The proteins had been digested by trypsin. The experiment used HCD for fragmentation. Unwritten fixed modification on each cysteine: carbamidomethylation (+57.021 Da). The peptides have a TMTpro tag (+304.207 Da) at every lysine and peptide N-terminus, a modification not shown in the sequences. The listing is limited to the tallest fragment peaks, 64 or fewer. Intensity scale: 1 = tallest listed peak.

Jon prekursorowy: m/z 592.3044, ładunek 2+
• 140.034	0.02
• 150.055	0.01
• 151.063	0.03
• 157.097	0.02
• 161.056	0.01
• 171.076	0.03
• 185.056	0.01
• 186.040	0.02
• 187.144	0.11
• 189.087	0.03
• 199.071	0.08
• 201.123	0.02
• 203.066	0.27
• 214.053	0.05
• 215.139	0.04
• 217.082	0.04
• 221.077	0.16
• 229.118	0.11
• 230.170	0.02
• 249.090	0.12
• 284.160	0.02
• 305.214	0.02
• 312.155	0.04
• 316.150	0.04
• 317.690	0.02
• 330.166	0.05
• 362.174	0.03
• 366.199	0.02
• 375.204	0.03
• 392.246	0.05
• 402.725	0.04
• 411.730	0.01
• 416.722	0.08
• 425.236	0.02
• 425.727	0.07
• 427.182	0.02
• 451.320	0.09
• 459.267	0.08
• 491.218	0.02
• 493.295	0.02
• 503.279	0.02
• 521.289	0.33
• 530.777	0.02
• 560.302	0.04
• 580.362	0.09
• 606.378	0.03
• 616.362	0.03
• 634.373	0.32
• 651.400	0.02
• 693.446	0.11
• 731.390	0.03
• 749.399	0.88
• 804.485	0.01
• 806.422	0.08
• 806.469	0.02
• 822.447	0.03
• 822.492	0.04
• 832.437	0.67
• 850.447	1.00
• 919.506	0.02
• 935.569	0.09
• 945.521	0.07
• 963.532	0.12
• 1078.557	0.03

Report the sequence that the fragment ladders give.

Since the precursor at m/z 592.3044 has charge 2+, its neutral mass is 1182.594 Da.

b series (read from the N-terminus; start 1.007, a proton):
b1 392.246: +391.239 = S with the terminal +304.21
b2 521.289: +129.043 = E
b3 634.373: +113.084 = L/I
b4 749.399: +115.026 = D
b5 850.447: +101.048 = T
b6 963.532: +113.085 = L/I
b7 1078.557: +115.025 = D
End of the b ladder to MH+ - H2O: 87.03 = S

Peptide: SELDTIDS | calculated mass: 1182.594 Da. Note that the steps do not separate L from I.

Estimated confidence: 99%
Peaks accounted for: 187.14 is internal TI-CO | 189.09 is internal DT-CO | 199.07 is internal DT-H2O | 201.12 is internal LD-CO | 203.07 is y2-H2O | 215.14 is internal TI | 217.08 is internal DT | 221.08 is y2 | 229.12 is internal LD | 305.21 is cleaved tag | 312.16 is internal LDT-H2O | 316.15 is y3-H2O | 330.17 is internal LDT | 392.25 is b1 | 493.30 is a2 | 503.28 is b2-H2O | 521.29 is b2 | 606.38 is a3 | 616.36 is b3-H2O | 634.37 is b3 | 731.39 is b4-H2O | 749.40 is b4 | 822.45 is a5 | 832.44 is b5-H2O | 850.45 is b5 | 945.52 is b6-H2O | 963.53 is b6 | 1078.56 is b7